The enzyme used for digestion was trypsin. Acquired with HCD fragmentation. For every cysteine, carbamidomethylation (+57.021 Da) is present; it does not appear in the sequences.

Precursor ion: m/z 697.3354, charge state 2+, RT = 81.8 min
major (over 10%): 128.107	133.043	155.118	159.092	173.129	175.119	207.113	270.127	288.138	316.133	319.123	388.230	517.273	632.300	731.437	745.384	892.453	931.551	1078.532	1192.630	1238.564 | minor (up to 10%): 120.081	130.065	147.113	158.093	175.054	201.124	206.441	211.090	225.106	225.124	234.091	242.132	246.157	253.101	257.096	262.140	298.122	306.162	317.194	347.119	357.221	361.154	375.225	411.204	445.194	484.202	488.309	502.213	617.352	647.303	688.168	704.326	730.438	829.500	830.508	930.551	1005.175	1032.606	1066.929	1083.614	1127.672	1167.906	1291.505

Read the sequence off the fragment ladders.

A precursor at m/z 697.3354 with charge 2+ means a neutral mass of 1392.656 Da.

y ladder, read from the C-terminal end, beginning with water plus a proton (19.018):
y1 175.119: +156.101 = R
y2 246.157: +71.038 = A
y3 317.194: +71.037 = A
y4 388.230: +71.036 = A
y5 517.273: +129.043 = E
y6 632.300: +115.027 = D
y7 745.384: +113.084 = L/I
y8 892.453: +147.069 = F
y9 1078.532: +186.079 = W
y10 1238.564: +160.032 = C(+57.02)
What remains between the final y ion and the whole peptide (MH+)? 155.10 = L/I with the terminal +42.01

b fragments, read from the N-terminus, starting with one proton (1.007):
b2 316.133: +315.126 = possibly E + W
b3 502.213: +186.080 = W

The sequence assigned to this spectrum is (ac)-LCWFLDEAAAR, and its computed mass is 1392.650 Da. The mass differences alone cannot distinguish L from I.

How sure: high
Ions assigned:
y9	1078.532
y8	892.453
y7	745.384
b2	316.133
y5	517.273
a1	128.107
y6	632.300
imm(C(cam))	133.043
a2	288.138
imm(W)	159.092
y1	175.119
y4	388.230
y10	1238.564
int(CW-28)	319.123
int(CW)	347.119
y2	246.157
b3	502.213
y3	317.194
imm(F)	120.081
y1-17	158.093
b2-18	298.122
b3-18	484.202